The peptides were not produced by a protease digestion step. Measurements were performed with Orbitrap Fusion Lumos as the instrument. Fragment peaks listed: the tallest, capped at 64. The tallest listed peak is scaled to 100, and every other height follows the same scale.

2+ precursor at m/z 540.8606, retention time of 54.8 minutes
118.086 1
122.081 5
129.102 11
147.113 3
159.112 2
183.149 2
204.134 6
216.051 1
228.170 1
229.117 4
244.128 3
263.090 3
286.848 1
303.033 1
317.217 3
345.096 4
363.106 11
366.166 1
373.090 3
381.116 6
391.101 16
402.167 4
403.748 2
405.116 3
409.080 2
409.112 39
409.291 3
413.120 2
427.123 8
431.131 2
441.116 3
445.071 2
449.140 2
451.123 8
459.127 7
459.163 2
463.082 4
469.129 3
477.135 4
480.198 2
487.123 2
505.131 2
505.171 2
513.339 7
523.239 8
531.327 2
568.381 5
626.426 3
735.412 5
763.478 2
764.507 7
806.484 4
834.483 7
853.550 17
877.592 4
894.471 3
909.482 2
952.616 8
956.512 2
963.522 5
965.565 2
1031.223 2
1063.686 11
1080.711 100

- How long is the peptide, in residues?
  Number of residues: 10.

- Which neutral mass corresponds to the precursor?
  A neutral mass of 1079.707 Da follows from (m/z − 1.00728) × 2.

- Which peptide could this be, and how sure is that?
  KVNIIPVIGK
Certainty: 0.99

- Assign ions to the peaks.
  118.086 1 ?
122.081 5 ?
129.102 11 y1-18
147.113 3 y1
159.112 2 ?
183.149 2 ?
204.134 6 y2
216.051 1 ?
228.170 1 b2
229.117 4 ?
244.128 3 ?
263.090 3 ?
286.848 1 ?
303.033 1 ?
317.217 3 y3
345.096 4 ?
363.106 11 ?
366.166 1 ?
373.090 3 ?
381.116 6 ?
391.101 16 ?
402.167 4 ?
403.748 2 ?
405.116 3 ?
409.080 2 ?
409.112 39 ?
409.291 3 ?
413.120 2 ?
427.123 8 ?
431.131 2 ?
441.116 3 ?
445.071 2 ?
449.140 2 ?
451.123 8 ?
459.127 7 ?
459.163 2 ?
463.082 4 ?
469.129 3 ?
477.135 4 ?
480.198 2 ?
487.123 2 ?
505.131 2 ?
505.171 2 ?
513.339 7 y5
523.239 8 ?
531.327 2 ?
568.381 5 b5
626.426 3 y6
735.412 5 ?
763.478 2 ?
764.507 7 b7
806.484 4 ?
834.483 7 ?
853.550 17 y8
877.592 4 b8
894.471 3 ?
909.482 2 ?
952.616 8 y9
956.512 2 ?
963.522 5 ?
965.565 2 ?
1031.223 2 ?
1063.686 11 ?
1080.711 100 parent

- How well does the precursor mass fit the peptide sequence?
  m/z calculated: 540.8606. Resulting error: 0.0 ppm.

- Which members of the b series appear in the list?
  b2, b5, b7 and b8.